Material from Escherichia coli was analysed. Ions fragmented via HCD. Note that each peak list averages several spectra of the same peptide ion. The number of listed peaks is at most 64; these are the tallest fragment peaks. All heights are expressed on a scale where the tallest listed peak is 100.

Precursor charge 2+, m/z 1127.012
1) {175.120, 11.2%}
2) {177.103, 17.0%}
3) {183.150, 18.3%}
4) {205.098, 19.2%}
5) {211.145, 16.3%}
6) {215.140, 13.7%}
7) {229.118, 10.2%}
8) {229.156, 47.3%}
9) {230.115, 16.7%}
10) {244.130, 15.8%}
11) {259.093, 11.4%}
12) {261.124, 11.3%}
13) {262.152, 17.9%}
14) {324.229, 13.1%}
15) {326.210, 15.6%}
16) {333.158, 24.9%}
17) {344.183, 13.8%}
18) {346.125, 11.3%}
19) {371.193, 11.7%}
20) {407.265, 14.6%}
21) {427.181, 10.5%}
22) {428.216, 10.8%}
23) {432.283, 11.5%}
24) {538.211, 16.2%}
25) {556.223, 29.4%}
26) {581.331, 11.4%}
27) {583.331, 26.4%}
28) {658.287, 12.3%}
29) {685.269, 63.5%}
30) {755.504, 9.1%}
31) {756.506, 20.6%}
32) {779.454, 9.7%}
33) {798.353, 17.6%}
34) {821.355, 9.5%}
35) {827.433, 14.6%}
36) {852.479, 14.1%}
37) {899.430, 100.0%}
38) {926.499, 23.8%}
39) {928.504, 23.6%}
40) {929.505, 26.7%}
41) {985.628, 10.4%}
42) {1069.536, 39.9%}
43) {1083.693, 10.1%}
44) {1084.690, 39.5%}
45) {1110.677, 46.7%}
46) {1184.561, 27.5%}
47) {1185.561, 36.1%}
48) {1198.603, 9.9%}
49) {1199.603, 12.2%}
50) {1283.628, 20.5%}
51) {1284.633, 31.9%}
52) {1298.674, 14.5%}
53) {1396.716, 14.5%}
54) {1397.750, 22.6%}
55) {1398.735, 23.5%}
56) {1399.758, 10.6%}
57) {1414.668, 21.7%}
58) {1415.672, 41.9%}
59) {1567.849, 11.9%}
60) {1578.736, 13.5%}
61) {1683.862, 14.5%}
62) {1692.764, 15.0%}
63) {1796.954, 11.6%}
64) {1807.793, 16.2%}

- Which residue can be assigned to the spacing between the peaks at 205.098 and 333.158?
  It works out to 128.060, which fits glutamine (Q) (residue mass 128.059).

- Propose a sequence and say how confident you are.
  GFQIDN(deam)YMVDGIPTYFESR
Estimated confidence: 99%

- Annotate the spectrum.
  y1 (175.120), y2 (262.152), y7 (899.430), y9 (1069.536), y10 (1184.561), y11 (1283.628), y12 (1414.668), y14 (1692.764), y15 (1807.793), b2 (205.098), b3 (333.158), b6-18 (658.287), b7-18 (821.355), a2 (177.103), y10+i (1185.561), y11+i (1284.633)